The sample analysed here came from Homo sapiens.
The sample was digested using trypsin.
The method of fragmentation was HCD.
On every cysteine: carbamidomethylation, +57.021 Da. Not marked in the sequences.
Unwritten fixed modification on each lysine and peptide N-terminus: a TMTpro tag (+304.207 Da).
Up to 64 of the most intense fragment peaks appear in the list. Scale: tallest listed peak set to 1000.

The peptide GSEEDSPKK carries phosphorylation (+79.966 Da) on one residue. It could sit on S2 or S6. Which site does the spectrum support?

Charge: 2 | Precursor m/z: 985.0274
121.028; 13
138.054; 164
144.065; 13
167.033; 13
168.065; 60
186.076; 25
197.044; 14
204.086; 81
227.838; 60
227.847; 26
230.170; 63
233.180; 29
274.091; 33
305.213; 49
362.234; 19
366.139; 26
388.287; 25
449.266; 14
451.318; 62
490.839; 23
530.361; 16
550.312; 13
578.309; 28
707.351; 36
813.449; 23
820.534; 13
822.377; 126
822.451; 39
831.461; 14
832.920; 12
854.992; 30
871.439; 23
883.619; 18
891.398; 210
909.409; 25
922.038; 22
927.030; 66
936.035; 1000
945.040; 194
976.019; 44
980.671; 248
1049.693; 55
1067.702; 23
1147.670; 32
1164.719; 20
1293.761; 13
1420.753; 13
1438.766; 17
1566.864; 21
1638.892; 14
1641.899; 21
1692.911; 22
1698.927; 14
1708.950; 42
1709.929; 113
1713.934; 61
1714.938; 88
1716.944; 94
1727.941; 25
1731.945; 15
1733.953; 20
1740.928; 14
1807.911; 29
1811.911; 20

Putting the modification on S6 matches b4 at 707.351, b5 at 822.377 and y4 at 1147.670; putting it on S2 does not. The peptide is GSEEDS[Phospho]PKK, with the modification on S6.

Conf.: 0.99
What each peak is: {"parent-H3PO4^2": 936.035, "y3": 980.671, "b6-H3PO4": 891.398, "b5": 822.377, "y1": 451.318, "y4-H3PO4": 1049.693, "cleaved tag": 305.213, "parent-H2O^2": 976.019, "b4": 707.351, "y4": 1147.670, "b3": 578.309, "y5-H3PO4": 1164.719, "b1": 362.234, "y2": 883.619, "int(PK)": 530.361, "b2": 449.266, "a3": 550.312, "y6-H3PO4": 1293.761, "b8-H3PO4": 1420.753}